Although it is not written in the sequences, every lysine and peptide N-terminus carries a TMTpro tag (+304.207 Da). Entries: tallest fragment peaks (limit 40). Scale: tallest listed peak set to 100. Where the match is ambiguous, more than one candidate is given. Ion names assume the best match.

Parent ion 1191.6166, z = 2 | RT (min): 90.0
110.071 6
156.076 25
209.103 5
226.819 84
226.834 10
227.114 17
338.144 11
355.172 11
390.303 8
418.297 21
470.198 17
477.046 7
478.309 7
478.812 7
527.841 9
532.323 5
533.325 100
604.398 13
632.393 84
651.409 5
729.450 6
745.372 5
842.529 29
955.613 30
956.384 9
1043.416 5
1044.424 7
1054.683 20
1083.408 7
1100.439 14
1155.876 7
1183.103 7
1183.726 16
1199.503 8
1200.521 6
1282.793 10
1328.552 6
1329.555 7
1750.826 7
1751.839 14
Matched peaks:
y1+ +H	156.08
y2+ +A	227.11
y3+ +Q	355.17
y4+ +D	470.20
y8+	956.38
y9+ +S	1043.42
y10+ +G	1100.44
y11+ +V	1199.50
y12+ +E	1328.55
y16+	1750.83
b1+ +L	418.30
b2+ +D	533.33
b3+ +V	632.39
b4+ +P	729.45
b5+ +L	842.53
b6+ +L	955.61
b7+ +V	1054.68
b8+ +E	1183.73
b9+ +V	1282.79
y2-H2O+	209.10
y3-NH3+	338.14
y10-NH3+	1083.41
a1+	390.30
a3+	604.40
prec-NH3++	1183.10
int. PLLVEV	651.41
imm H	110.07
y12+ isotope	1329.56
y16+ isotope	1751.84
Ranked matches:
1. LDVPLLVEVGSGENWDQAH, 50%
2. IDVPLLVEVGSGENWDQAH, 50%
The I/L forms fit the peaks equally well.

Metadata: enzyme=trypsin. What were the spectra measured on? Orbitrap Fusion Lumos.